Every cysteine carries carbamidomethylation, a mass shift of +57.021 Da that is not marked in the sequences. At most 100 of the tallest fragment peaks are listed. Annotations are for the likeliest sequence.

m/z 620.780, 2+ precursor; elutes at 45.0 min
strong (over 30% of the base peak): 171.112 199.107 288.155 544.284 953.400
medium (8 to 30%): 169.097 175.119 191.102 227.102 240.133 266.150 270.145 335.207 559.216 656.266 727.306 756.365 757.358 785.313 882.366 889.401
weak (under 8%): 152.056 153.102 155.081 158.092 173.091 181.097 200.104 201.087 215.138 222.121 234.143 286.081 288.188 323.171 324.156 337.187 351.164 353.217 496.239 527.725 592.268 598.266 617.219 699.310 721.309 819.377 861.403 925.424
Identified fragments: 191.102 -> y2 +TA; 288.155 -> y3 +P; 169.097 -> b2 +AP; 266.150 -> b3 +P; 337.187 -> b4 +A; 598.266 -> b7 +GGM[Oxidation]; 727.306 -> b8 +E; 953.400 -> b10 +PE; 173.091 -> y2-H2O; 270.145 -> y3-H2O; 496.239 -> y5-H2O; 889.401 -> b10-CH4SO; 699.310 -> a8; 171.112 -> int PT-CO; 181.097 -> int PT-H2O; 199.107 -> int PT; 227.102 -> int EP; 323.171 -> int PPAG; 324.156 -> int PEP; 559.216 -> int PAGGM[Oxidation]E
Best candidate: APPAGGM[Oxidation]EPEPTA
Reliability: 99%
PTMs: oxidation on M7; Formula: C52H81N13O20S; Theoretical neutral mass: 1239.5442 Da; Bond coverage: 7 of 12; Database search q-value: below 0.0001; Source protein: ATP-dependent zinc metalloprotease FtsH (ftsH, Q5LNU8); Location: 627-639; Organism: Ruegeria pomeroyi; Order taken from the database: A1-P2, G5-M7, P9-E10, T12-A13

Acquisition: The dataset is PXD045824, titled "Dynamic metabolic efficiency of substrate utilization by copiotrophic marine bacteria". The study covers Alteromonas macleodii and Ruegeria pomeroyi DSS-3. Sample details: strain: DSS-3; material: cells; medium: acetate. The enzyme used for digestion was trypsin. Spectrometer: Orbitrap Fusion.